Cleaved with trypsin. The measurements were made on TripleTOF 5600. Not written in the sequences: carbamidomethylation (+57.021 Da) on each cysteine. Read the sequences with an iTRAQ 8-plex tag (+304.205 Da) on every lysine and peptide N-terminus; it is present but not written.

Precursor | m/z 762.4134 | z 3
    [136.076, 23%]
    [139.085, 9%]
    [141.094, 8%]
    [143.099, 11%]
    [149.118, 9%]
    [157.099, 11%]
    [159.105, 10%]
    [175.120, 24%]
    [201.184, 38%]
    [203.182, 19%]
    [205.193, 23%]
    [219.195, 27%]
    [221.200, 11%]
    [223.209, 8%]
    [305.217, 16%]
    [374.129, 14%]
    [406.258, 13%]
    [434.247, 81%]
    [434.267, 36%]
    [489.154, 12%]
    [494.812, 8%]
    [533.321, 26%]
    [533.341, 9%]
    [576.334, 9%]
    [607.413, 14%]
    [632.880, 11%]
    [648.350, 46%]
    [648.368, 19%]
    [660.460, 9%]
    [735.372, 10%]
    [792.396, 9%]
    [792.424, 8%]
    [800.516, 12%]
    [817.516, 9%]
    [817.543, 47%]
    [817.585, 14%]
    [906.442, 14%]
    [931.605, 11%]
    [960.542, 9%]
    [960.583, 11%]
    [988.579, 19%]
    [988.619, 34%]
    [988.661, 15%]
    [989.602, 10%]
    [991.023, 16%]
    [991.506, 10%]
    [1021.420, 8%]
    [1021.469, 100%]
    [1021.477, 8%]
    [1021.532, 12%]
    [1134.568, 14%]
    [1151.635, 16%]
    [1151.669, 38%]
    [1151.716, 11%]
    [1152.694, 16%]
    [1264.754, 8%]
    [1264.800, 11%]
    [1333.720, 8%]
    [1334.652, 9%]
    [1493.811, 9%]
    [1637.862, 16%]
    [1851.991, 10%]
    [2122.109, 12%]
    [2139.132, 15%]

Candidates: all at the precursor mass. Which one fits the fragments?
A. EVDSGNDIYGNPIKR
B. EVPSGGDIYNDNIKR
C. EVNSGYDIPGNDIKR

A. b and y ions matched to peaks: 21 for A, 5 for B and 5 for C.

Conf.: high, 99%
Explained peaks:
m/z 434.247: b1
m/z 817.543: y4
m/z 648.350: b3
m/z 1151.669: y7
m/z 988.619: y6
m/z 533.321: b2
m/z 175.120: y1
m/z 136.076: Y immonium
m/z 1637.862: y12
m/z 607.413: y2
m/z 906.442: b6
m/z 1134.568: b8
m/z 374.129: int DSGN
m/z 406.258: a1
m/z 800.516: y4-NH3
m/z 632.880: y8^2+
m/z 931.605: y5
m/z 735.372: b4
m/z 1851.991: y14
m/z 576.334: y7^2+
m/z 792.396: b5
m/z 1493.811: y10
m/z 1264.754: y8
m/z 1021.477: b7
m/z 494.812: y6^2+